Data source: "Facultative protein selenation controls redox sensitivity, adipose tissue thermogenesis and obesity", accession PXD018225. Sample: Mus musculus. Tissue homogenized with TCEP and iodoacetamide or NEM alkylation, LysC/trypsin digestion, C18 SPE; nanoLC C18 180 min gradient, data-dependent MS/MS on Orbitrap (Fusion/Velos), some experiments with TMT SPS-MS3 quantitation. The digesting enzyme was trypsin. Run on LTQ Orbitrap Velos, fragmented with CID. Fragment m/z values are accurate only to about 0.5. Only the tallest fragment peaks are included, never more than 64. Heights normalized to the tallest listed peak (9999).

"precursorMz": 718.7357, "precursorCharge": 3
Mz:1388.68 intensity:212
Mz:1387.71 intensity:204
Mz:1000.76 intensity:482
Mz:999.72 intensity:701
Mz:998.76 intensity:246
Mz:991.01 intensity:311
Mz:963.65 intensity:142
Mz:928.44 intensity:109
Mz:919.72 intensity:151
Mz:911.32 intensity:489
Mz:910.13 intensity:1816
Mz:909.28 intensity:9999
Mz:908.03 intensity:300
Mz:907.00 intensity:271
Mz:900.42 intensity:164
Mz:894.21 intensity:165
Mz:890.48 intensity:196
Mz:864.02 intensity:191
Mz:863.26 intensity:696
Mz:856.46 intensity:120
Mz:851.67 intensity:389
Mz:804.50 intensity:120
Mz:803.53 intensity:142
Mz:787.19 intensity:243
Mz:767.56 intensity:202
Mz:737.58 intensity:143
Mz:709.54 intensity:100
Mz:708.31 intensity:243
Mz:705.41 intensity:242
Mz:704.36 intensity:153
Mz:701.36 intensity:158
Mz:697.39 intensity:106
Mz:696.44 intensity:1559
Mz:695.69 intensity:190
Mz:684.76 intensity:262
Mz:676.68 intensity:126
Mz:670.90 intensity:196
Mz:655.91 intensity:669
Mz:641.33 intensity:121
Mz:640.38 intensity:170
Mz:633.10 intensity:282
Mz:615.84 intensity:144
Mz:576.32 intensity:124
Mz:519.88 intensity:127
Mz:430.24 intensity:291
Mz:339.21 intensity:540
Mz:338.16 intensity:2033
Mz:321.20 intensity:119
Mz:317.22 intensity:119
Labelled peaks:
* 338.16 = y2
* 633.10 = y8^2
* 863.26 = y12^2
* 430.24 = b2
* 787.19 = b10^2
* 851.67 = b11^2
* 909.28 = b12^2
* 991.01 = b13^2
Sequence: (+229.16)-SLPIYSPEK(+229.16)VEDYR
Estimated confidence: high
Alternative assignments: none
Modifications: a TMT 6/10/11-plex tag on the N-terminus and a TMT 6/10/11-plex tag on K9; Elemental formula: C93[13C]8H158N20[15N]2O29; Calculated monoisotopic mass: 2153.1774 Da; Precursor mass error: +3.6 ppm; Share of listed intensity explained: 54%; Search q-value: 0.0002; Protein: Unconventional myosin-Ib (Myo1b, P46735); Organism: Mus musculus